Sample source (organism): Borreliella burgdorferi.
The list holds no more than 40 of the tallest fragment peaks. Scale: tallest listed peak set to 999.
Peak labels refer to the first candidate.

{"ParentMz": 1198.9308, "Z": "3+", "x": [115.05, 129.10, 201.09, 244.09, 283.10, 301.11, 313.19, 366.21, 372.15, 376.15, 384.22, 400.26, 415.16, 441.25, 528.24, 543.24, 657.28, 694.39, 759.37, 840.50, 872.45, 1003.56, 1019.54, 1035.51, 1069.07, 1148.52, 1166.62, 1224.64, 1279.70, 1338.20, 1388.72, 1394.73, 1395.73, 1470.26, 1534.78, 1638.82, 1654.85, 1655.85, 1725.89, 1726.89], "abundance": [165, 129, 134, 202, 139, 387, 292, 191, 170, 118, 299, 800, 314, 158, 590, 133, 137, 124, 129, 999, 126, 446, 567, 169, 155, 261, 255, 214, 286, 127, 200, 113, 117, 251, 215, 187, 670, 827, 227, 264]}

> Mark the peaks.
[(400.26, "y4+"), (840.50, "y8+"), (1003.56, "y9+"), (1166.62, "y10+"), (1279.70, "y11+"), (1394.73, "y12+"), (1654.85, "y14+"), (1725.89, "y15+"), (1019.54, "y18++"), (1069.07, "y19++"), (1148.52, "b10+"), (129.10, "y1-H2O+"), (313.19, "int. PSK"), (376.15, "int. PYD"), (384.22, "int. PSKA"), (441.25, "int. PNTK"), (1395.73, "y12+ iso1"), (1655.85, "y14+ iso1"), (1726.89, "y15+ iso1")]

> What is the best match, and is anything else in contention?
(ac)-AEGN(deam)LEYTNLFYVPSKAPYDLYYPNTKPGVK - 85%

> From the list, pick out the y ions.
y4, y8, y9, y10, y11, y12, y14, y15, y18 and y19.